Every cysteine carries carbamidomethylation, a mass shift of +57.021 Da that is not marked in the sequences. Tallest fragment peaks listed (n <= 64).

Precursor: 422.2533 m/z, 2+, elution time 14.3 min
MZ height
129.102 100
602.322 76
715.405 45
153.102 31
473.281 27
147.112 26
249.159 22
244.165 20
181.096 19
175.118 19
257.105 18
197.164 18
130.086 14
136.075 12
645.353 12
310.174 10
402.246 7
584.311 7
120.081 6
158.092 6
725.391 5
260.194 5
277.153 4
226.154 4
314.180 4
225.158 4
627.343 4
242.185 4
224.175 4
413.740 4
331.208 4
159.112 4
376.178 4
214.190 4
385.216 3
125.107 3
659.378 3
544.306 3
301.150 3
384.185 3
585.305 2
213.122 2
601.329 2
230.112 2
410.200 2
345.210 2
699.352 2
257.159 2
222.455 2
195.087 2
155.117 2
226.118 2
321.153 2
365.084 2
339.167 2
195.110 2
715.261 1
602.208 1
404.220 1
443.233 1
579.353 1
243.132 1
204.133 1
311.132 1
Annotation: {"y1-NH3": 158.092, "y1": 175.118, "b4-NH3++": 213.122, "a2": 214.190, "b2-H2O": 224.175, "b2-NH3": 225.158, "b2": 242.185, "b6-NH3++": 277.153, "y3-NH3": 314.180, "y3": 331.208, "y4-NH3": 385.216, "y4": 402.246, "precursor-NH3++": 413.740, "y5": 473.281, "y6-H2O": 584.311, "y6": 602.322, "y7": 715.405}
First choice: KIEAAGVR
P(correct): 99%
Modifications: none
Elemental formula: C36H66N12O11
Calculated mass: 842.4974 Da
Explained intensity: 36%
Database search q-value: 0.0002
Protein match: Pericentriolar material 1 protein (Pcm1, Q9R0L6)
Position in protein: 1705-1712
Measured neutral mass: 842.492 Da
Residues the ladder does not order: G6-V7

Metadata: In terms of species, the sample is from Mus musculus. The proteins had been digested by trypsin. The fragmentation method was HCD, and the measurements were made on Q Exactive HF.